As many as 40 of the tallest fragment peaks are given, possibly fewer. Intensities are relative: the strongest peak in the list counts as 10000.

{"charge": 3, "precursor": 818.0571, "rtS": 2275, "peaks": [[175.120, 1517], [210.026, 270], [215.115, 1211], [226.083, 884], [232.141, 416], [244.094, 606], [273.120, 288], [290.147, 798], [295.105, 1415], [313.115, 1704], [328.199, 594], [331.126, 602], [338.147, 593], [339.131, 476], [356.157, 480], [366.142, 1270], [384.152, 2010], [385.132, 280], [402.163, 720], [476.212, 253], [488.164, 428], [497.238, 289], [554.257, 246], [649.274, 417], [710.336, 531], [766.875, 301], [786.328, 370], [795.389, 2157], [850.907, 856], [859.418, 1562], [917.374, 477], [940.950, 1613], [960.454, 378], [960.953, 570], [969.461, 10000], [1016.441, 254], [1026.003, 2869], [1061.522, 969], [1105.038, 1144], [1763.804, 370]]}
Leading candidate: ENSAIGYQGLTQAEWATRGEDR [very high]
Elemental formula: C103H158N32O38; Calculated monoisotopic mass: 2451.1415 Da; Mass error: +3.3 ppm; Backbone bonds with an ion: 12 of 21; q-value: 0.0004; From protein: Putative Iron(III) dicitrate transport protein FecA (NITINOP_1884, A0A0S4KUJ1); Position in protein: 284-305; Protein's organism: Candidatus Nitrospira; Neutral mass: 2451.149 Da; Residues the ladder does not order: E1-N2, T11-R18, G19-E20
Peaks accounted for: [(175.120, "y1"), (226.083, "b2-H2O"), (244.094, "b2"), (273.120, "y2-NH3"), (290.147, "y2"), (313.115, "b3-H2O"), (331.126, "b3"), (384.152, "b4-H2O"), (385.132, "b4-NH3"), (402.163, "b4"), (476.212, "y4"), (497.238, "b5-H2O"), (554.257, "b6-H2O"), (710.336, "y12^2"), (766.875, "y13^2"), (795.389, "y14^2"), (850.907, "y15-NH3^2"), (859.418, "y15^2"), (940.950, "y16^2"), (960.454, "y17-H2O^2"), (960.953, "y17-NH3^2"), (969.461, "y17^2"), (1026.003, "y18^2"), (1061.522, "y19^2"), (1105.038, "y20^2")]

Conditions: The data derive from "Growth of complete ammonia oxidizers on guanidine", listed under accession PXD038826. The sample originates from Candidatus Nitrospira inopinata. Digested with trypsin. The instrument was Q Exactive HF, and the fragmentation method was HCD.